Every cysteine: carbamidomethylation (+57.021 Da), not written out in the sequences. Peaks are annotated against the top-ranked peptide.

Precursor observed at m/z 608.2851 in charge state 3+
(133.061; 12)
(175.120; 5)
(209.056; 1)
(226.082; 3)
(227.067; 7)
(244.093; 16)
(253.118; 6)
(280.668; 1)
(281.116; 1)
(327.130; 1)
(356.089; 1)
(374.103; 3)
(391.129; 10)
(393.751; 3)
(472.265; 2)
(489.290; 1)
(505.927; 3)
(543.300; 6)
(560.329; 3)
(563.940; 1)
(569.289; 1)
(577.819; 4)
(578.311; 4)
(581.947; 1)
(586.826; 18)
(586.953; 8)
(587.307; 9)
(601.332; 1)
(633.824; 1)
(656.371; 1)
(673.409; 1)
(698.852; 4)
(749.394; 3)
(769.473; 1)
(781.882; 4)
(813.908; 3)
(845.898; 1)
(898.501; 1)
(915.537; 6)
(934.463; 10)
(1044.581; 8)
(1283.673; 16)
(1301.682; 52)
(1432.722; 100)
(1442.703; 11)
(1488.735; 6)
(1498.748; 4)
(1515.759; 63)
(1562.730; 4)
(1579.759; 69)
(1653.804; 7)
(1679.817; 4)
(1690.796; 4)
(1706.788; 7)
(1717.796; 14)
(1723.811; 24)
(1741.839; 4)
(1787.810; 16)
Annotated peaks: 175.12 y1 | 489.29 y4 | 560.33 y5 | 280.67 y5²⁺ | 673.41 y6 | 393.75 y7²⁺ | 915.54 y8 | 1044.58 y9 | 586.83 y10²⁺ | 1301.68 y11 | 1432.72 y12 | 1579.76 y13 | 244.09 b2 | 391.13 b3 | 472.27 y4-NH3 | 543.30 y5-NH3 | 769.47 y7-NH3 | 577.82 y10-H2O²⁺ | 578.31 y10-NH3²⁺ | 1283.67 y11-H2O | 1515.76 y13-CH4SO | 1562.73 y13-NH3 | 1690.80 y14-NH3 | 845.90 y14-NH3²⁺ | 226.08 b2-H2O | 227.07 b2-NH3 | 327.13 b3-CH4SO | 374.10 b3-NH3 | 586.95 p-CH4SO³⁺
Proposed peptide: DQM[Oxidation]MEQEELIAGTRR (0.98)
PTMs: oxidation on M3
Calculated mass: 1821.8349 Da
Explained intensity: 72%
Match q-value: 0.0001
Species: Trichoplusia ni
Observed mass: 1821.833 Da
Order taken from the database: D1-Q2, G12-R14

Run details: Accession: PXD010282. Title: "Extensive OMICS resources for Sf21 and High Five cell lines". Species listed for the study: Spodoptera frugiperda and Trichoplusia ni. Sample conditions: strain: High Five; material: cells; extract: tryptic peptides, high pH reversed-phase prefractionated; method: MaxQuant Andromeda peak list, HCD FTMS. Enzymatic digestion was performed using trypsin. The peak lists were processed by MaxQuant, which moves fragments of known charge to their 1+ m/z.